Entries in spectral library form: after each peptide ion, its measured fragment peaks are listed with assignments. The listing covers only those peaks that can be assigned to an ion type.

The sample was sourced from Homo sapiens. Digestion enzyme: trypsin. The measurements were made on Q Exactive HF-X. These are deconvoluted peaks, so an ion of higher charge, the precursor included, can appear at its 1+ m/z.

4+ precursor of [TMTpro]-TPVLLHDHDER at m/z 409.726
(110.072,566)(immonium H) (112.087,27)(immonium R-NH3) (158.093,36)(y(1)-NH3)
(169.134,193)(internal PV-CO) (175.119,338)(y(1)) (185.165,61)(internal VL-CO)
(197.129,81)(internal PV) (213.160,47)(internal VL) (223.156,39)(internal LH-CO)
(251.152,129)(internal LH) (253.093,307)(internal HD) (278.627,27)(y(4)++)
(286.151,29)(y(2)-H2O) (287.135,34)(y(2)-NH3) (304.162,797)(y(2))
(305.214,228)(cleaved tag) (310.213,41)(internal PVL) (336.141,39)(y(5)++)
(364.234,52)(internal LLH) (366.178,50)(internal LHD) (368.120,67)(internal DHD)
(378.267,140)(a(1)) (406.263,999)(b(1)) (419.189,57)(y(3))
(505.179,121)(internal HDHD) (556.248,397)(y(4)) (574.389,42)(a(3))
(602.384,83)(b(3)) (653.266,22)(y(5)-H2O) (654.248,24)(y(5)-NH3)
(671.275,377)(y(5)) (790.323,52)(y(6)-H2O) (808.334,633)(y(6))
(921.418,177)(y(7)) (1034.501,89)(y(8)) (1133.569,25)(y(9))
Confidence: 99%